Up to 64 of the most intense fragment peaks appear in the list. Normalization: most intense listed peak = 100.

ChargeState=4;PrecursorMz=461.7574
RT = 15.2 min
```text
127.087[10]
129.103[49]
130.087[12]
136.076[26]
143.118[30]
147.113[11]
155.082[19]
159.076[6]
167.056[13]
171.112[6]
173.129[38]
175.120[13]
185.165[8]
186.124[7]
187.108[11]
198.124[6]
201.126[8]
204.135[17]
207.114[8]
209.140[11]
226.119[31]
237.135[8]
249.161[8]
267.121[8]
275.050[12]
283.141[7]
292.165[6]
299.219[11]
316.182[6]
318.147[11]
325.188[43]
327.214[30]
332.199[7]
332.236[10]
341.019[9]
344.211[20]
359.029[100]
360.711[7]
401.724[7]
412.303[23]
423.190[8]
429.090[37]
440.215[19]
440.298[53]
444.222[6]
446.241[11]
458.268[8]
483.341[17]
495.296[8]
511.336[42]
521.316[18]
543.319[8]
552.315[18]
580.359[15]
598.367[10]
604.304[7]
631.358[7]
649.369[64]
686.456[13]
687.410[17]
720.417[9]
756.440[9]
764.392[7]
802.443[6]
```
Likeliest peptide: RGLIASTGPQVDPGYKGK
P(correct): 0.99
PTMs: none
Elemental formula: C81H134N24O25
Calculated monoisotopic mass: 1842.9952 Da
Error: +2.9 ppm
Explained intensity: 49%
Cleavages seen: 11 of 17
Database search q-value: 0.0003
From protein: Putative dCTP deaminase (NITMOv2_3786, A0A0K2GHR9)
Residues: 96-113
Protein's organism: Nitrospira moscoviensis
Observed mass: 1843.000 Da
Fragment matches: y_1-H2O (129.103); y_1-NH3 (130.087); Imm-Y (136.076); y_1 (147.113); y_2-H2O (186.124); y_2-NH3 (187.108); y_2 (204.135); internal GPQ (283.141); a_3 (299.219); internal PGY (318.147); y_6(2+) (325.188); b_3 (327.214); a_4 (412.303); internal PQVD (440.215); b_4 (440.298); internal PGYK (446.241); a_5 (483.341); y_4 (495.296); b_5 (511.336); y_5 (552.315); b_6-H2O (580.359); b_6 (598.367); y_6 (649.369); b_8 (756.440); y_7 (764.392)

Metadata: The sample is from Nitrospira moscoviensis. Experimental condition: strain: M-1; genome: NZ_CP011801.1; material: cells; medium: NOB mineral salts medium with nitrite; setting: membrane bioreactor, steady state; extract: membrane protein fraction (DDM solubilised). The enzyme used for digestion was trypsin. Source instrument: Q Exactive.